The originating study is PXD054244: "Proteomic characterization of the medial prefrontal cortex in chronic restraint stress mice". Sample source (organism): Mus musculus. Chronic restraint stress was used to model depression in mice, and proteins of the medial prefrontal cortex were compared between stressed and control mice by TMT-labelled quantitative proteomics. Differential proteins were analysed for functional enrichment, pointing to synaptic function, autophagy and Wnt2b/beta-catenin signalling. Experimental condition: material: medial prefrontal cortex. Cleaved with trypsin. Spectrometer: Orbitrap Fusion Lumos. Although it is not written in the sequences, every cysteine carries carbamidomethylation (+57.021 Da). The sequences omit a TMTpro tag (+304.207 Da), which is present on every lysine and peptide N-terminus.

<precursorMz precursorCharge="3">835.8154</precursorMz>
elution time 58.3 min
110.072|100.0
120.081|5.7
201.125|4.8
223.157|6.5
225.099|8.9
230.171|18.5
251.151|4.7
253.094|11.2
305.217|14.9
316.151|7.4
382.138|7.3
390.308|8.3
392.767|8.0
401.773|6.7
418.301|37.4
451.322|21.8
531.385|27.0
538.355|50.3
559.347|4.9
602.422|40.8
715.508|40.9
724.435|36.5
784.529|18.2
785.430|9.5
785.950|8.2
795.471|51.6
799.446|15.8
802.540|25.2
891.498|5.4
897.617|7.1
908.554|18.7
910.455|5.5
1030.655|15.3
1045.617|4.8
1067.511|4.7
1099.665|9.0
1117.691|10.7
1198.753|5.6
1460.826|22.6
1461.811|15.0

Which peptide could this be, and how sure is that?
* LIALSIDSVEDHLAWSK (99%)

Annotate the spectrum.
110.072	imm H
201.125	int. LS
223.157	int. HL-CO
225.099	int. DH-CO
251.151	int. HL
253.094	int. DH
305.217	tag ion
316.151	int. SID
382.138	int. EDH
390.308	a1
418.301	b1
451.322	y1
531.385	b2
538.355	y2
602.422	b3
715.508	b4
724.435	y3
784.529	b5-H2O
795.471	y4
799.446	b12^2
802.540	b5
897.617	b6-H2O
908.554	y5
1030.655	b7
1045.617	y6
1099.665	b8-H2O
1117.691	b8
1198.753	b9-H2O
1460.826	b11

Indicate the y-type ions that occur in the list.
y1, y2, y3, y4, y5 and y6.

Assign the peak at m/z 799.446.
At m/z 799.446: b12^2, corresponding to the first 12 residues (LIALSIDSVEDH), charge 2+.

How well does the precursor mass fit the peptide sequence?
Referenced to the computed m/z of 835.8118, the error is +4.3 ppm.